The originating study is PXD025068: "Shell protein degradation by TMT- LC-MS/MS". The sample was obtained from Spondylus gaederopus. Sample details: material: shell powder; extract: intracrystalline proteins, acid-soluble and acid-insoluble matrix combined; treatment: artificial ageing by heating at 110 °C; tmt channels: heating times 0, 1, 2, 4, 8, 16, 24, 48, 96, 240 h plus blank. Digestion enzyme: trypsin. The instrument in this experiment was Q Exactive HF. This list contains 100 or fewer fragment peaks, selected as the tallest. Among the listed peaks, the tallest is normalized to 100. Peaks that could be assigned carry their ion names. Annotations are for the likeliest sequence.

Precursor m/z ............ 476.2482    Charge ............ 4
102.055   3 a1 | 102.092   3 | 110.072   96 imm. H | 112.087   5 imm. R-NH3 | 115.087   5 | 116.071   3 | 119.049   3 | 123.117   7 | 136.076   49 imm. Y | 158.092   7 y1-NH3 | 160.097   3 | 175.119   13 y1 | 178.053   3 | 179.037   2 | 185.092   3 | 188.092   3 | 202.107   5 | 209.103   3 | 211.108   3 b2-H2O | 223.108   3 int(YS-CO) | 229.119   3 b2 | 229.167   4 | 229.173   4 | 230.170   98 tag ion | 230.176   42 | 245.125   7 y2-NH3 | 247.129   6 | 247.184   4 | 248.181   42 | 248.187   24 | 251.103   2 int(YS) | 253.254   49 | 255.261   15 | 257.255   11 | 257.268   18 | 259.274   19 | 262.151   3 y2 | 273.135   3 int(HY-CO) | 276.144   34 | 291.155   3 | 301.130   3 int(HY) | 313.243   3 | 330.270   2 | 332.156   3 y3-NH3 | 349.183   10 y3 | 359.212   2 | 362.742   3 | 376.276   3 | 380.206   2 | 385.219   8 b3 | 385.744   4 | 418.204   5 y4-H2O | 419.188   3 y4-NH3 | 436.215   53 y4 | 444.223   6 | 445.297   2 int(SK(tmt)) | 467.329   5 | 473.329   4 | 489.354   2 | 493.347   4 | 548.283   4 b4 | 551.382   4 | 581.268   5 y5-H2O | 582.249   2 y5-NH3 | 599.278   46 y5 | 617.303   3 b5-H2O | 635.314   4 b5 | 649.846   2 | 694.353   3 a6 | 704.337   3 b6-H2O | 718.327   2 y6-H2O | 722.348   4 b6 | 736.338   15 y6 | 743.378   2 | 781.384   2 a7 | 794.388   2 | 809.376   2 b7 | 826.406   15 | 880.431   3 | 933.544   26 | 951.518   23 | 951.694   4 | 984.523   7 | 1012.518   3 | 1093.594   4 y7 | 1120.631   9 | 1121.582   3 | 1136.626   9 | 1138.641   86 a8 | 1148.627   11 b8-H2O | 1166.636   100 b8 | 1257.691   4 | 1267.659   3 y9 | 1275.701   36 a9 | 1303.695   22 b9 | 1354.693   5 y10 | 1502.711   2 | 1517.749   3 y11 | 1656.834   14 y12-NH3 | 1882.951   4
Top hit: (ac)-SVRYSSSK(tmt)HYSSSR
Confidence in the match: 0.99
Modifications: acetylation on the N-terminus and a TMT 6/10/11-plex tag on K8
Molecular formula: C78[13C]4H129N24[15N]O27
Monoisotopic mass: 1900.9594 Da
Error: +2.2 ppm
Bond coverage: 12 of 13
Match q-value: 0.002
Protein match: Keratin, type I cytoskeletal 10 (KRT10, P13645)
Location: 2-15
Neutral mass: 1900.964 Da
Residues whose order the peaks leave open: S1-V2